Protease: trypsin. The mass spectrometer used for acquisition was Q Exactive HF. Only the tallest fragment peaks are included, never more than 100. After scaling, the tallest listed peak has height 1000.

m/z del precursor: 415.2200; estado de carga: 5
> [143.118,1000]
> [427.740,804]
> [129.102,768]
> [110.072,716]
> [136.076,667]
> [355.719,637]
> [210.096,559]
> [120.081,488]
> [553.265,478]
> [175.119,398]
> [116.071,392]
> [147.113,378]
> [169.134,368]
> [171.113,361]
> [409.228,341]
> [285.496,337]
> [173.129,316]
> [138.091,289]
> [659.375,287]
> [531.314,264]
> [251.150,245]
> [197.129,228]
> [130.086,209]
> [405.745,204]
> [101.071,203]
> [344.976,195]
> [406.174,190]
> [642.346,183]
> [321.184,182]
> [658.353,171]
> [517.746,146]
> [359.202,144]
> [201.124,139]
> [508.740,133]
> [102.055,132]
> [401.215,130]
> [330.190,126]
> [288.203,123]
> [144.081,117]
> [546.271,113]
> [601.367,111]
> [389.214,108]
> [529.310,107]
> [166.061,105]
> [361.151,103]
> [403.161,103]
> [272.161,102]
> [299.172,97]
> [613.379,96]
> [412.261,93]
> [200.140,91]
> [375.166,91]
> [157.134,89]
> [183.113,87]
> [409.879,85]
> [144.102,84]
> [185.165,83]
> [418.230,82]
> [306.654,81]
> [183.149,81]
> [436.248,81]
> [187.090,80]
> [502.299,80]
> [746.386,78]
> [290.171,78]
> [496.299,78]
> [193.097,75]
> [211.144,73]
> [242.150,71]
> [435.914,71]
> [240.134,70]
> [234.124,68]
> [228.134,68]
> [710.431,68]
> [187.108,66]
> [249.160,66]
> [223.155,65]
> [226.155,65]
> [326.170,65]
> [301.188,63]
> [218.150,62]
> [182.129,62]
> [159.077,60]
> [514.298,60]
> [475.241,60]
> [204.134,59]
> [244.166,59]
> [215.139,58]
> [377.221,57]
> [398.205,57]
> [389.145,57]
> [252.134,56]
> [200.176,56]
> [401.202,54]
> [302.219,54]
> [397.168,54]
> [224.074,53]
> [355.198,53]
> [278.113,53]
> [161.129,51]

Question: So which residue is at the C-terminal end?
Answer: Arginine (R)

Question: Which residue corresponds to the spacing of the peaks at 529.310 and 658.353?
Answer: The residue matching the gap of 129.043 is glutamate (E), residue mass 129.043.

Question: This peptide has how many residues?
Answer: Length: 19 residues.

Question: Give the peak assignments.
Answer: 175.119: y1, 401.215: y3, 529.310: y4, 658.353: y5, 427.740: y7^2, 285.496: y7^3, 251.150: b2, 517.746: b10^2, 553.265: b11^2, 508.740: b10-H2O^2, 223.155: a2, 242.150: int GAL, 326.170: int PVE, 355.198: int EKP, 102.055: imm(E), 110.072: imm(H)

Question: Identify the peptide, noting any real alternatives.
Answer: IHINMHGSSGALPVEKPER
Probability: 99%

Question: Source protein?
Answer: Sucrose-6-phosphate hydrolase (sacA, P07819), residues 352 to 370.